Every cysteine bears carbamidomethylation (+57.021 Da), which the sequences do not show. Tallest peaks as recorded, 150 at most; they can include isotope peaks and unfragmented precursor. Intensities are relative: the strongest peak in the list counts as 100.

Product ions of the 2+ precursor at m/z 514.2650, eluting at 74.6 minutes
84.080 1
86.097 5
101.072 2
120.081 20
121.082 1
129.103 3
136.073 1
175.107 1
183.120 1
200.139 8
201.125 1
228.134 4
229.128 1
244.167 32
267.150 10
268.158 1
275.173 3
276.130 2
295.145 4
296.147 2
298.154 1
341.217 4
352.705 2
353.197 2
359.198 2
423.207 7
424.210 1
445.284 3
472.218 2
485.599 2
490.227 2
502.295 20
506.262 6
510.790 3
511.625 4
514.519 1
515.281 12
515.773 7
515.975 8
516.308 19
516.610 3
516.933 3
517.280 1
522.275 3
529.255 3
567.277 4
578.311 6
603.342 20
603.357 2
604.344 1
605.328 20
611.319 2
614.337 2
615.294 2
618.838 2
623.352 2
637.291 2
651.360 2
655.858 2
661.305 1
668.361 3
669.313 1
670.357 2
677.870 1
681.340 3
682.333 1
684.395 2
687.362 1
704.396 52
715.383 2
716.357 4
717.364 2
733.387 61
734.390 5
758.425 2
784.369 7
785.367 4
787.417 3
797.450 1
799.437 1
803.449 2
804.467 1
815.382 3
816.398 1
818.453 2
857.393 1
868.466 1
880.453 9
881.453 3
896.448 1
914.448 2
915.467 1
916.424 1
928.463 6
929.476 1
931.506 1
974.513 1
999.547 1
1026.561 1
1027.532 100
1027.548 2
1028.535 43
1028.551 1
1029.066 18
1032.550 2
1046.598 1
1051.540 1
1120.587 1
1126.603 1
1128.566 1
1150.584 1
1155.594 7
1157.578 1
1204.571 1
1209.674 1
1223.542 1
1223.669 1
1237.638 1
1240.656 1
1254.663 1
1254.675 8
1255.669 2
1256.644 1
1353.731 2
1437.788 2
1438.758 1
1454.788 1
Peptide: FFQVFDPK - 99%
PTMs: none
Elemental formula: C52H70N10O12
Calculated mass: 1026.5175 Da
Precursor mass error: -2.0 ppm
Bond coverage: 6 of 7
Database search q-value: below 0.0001
Precursor neutral mass: 1026.515 Da
Ion assignments: p 1027.532; y(6) 733.387; p iso1 1028.535; y(2) 244.167; y(5) 605.328; Imm-F 120.081; a(2) 267.150; y(7) 880.453; b(6) 784.369; b(3) 423.207; y(4) 506.262; y(6) iso1 734.390; y(6)-NH3 716.357; b(6) iso1 785.367; b(2) 295.145; b(4) 522.275; y(7) iso1 881.453; y(1)-H2O 129.103; Imm-Q 101.072; y(3) 359.198; y(6)-H2O 715.383; y(6)-NH3 iso1 717.364; Imm-K-NH3 84.080; b(3) iso1 424.210

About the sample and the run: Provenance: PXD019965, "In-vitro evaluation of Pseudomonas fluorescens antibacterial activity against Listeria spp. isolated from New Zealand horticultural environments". Sample origin: Pseudomonas fluorescens. Sample conditions: material: cells; medium: BHI broth; time: 24 h growth; extract: whole-cell lysate, tryptic digest. The protein sample was treated with trypsin for digestion. The peptides were measured on TripleTOF 6600.